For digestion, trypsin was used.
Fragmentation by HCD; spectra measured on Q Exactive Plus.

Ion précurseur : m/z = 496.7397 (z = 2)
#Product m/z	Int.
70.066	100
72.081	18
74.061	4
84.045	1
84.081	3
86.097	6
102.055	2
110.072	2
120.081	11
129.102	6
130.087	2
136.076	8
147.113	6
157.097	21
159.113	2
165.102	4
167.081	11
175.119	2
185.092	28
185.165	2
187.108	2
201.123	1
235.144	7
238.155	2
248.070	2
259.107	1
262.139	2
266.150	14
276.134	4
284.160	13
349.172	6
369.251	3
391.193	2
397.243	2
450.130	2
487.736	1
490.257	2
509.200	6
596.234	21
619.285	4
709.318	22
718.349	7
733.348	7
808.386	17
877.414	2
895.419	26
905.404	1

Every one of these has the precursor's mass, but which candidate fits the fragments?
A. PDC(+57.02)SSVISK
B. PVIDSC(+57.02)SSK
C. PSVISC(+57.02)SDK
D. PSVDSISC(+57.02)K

C

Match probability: 0.99
Peaks accounted for:
mz,ion
70.066,imm P
72.081,imm V
84.081,imm K-NH3
86.097,imm L/I
129.102,y1-H2O
130.087,y1-NH3
147.113,y1
157.097,a2
159.113,int. SV-CO
167.081,b2-H2O
185.092,b2
187.108,int. SV
201.123,int. IS
248.070,int. SC(+57.02)
262.139,y2
266.150,b3-H2O
284.160,b3
349.172,y3
369.251,a4
397.243,b4
450.130,int. SC(+57.02)SD
487.736,parent-H2O 2+
509.200,y4
596.234,y5
709.318,y6
808.386,y7
877.414,y8-H2O
895.419,y8